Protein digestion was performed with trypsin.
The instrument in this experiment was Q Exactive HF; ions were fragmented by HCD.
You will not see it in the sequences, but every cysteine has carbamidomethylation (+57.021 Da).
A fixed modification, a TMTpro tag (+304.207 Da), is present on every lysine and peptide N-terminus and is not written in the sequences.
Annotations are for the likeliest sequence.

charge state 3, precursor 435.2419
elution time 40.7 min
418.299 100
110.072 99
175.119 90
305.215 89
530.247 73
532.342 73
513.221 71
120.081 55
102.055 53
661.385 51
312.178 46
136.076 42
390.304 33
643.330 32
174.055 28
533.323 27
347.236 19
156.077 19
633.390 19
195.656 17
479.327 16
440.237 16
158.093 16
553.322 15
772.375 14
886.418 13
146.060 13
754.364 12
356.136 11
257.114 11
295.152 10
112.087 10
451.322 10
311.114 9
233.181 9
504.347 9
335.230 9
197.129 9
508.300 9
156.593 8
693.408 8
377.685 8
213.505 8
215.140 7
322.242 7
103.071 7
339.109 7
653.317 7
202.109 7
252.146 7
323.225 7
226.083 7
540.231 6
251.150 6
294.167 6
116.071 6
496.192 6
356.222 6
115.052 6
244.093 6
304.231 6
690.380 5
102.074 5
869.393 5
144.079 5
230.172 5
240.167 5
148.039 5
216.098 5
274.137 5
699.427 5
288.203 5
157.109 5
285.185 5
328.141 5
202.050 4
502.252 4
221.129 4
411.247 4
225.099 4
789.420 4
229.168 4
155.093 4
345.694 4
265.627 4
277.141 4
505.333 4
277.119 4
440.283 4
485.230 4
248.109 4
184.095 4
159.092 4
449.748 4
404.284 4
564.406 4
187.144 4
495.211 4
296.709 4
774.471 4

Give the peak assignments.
{"102.06": "E immonium", "110.07": "H immonium", "112.09": "R-NH3 immonium", "156.59": "y2++", "157.11": "y1-H2O+", "158.09": "y1-NH3+", "159.09": "W immonium", "175.12": "y1+", "216.10": "internal NE-CO", "226.08": "internal NE-H2O", "244.09": "internal NE", "257.11": "y3-NH3++", "265.63": "y3++", "294.17": "y2-H2O+", "295.15": "y2-NH3+", "305.22": "tag ion", "312.18": "y2+", "328.14": "internal W[Dioxidation]H-CO", "356.14": "internal W[Dioxidation]H", "377.69": "y5-H2O++", "390.30": "a1+", "418.30": "b1+", "504.35": "a2+", "513.22": "y3-NH3+", "530.25": "y3+", "532.34": "b2+", "633.39": "a3+", "643.33": "y4+", "661.39": "b3+", "754.36": "y5-H2O+", "772.38": "y5+", "774.47": "b4+", "869.39": "y6-NH3+", "886.42": "y6+"}

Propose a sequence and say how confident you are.
  LNEIW[Dioxidation]HR (probable)